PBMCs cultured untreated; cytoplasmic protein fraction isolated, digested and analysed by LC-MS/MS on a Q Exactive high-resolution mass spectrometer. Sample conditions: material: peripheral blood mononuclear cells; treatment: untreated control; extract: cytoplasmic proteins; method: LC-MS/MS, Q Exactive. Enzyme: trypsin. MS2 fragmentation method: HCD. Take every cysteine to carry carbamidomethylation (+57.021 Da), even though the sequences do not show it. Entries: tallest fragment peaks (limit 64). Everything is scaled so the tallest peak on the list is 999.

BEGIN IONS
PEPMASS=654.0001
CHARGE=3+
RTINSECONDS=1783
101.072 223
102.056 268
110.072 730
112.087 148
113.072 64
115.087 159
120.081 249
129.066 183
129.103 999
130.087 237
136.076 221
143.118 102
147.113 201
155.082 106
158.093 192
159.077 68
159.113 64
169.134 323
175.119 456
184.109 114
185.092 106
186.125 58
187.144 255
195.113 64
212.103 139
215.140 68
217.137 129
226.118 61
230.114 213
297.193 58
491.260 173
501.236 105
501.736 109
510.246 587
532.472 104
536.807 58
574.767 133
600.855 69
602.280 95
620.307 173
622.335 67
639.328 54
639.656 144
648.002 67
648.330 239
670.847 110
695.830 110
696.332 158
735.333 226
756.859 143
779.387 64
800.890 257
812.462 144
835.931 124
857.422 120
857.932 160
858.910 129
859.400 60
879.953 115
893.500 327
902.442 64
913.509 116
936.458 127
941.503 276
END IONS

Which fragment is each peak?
{"y1 +R": 175.119, "y4 +QTS": 491.260, "y5 +E": 620.307, "y6 +D": 735.333, "y8²⁺ +QR": 510.246, "y9²⁺ +E": 574.767, "y11²⁺ +LE": 695.830, "b2 +AG": 129.066, "b3 +T": 230.114, "b8": 812.462, "b9 +E": 941.503, "b12²⁺ +QRD": 670.847, "y1-NH3": 158.093, "y8-H2O²⁺": 501.236, "y8-NH3²⁺": 501.736, "y13-NH3²⁺": 800.890, "y14-NH3²⁺": 857.422, "y16-NH3²⁺": 936.458, "b3-H2O": 212.103, "a2": 101.072, "a9": 913.509, "precursor-H2O³⁺": 648.002, "precursor-NH3³⁺": 648.330, "imm E": 102.056, "imm R-NH3": 112.087, "y11²⁺ isotope": 696.332}

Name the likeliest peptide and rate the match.
  AGTLARLEEQRDEQTSR | 0.99

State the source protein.
Unconventional myosin-XVIIIa (MYO18A, Q92614), residues 1174 to 1190.